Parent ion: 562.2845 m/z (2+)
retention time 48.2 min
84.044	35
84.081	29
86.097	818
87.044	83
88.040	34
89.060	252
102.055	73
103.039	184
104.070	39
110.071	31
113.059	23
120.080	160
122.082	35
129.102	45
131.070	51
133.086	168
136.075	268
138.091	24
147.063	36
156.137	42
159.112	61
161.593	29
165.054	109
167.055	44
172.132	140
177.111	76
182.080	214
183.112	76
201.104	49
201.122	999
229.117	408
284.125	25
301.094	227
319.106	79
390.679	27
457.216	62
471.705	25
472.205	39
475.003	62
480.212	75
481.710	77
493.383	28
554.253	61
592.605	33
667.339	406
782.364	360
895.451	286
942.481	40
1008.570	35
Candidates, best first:
* DLLDIRSEY [99%]
Modified residues: none | Molecular formula: C49H78N12O18 | Monoisotopic mass: 1122.5557 Da | Precursor error: -1.1 ppm | Intensity explained: 61% | Protein: Annexin A11 (ANXA11, P50995) | Protein's organism: Homo sapiens | Neutral mass: 1122.554 Da
Identified fragments: imm. E-H2O at 84.044, imm. L/I at 86.097, a1 at 88.040, imm. E at 102.055, imm. Y at 136.075, y1 at 182.080, a2 at 201.122, b2 at 229.117, y4 at 554.253, y5 at 667.339, y6 at 782.364, y7 at 895.451, b8 at 942.481

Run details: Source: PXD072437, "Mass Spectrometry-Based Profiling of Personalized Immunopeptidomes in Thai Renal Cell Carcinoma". Species: Homo sapiens. The samples were not digested with a protease. For these measurements the instrument was Q Exactive HF.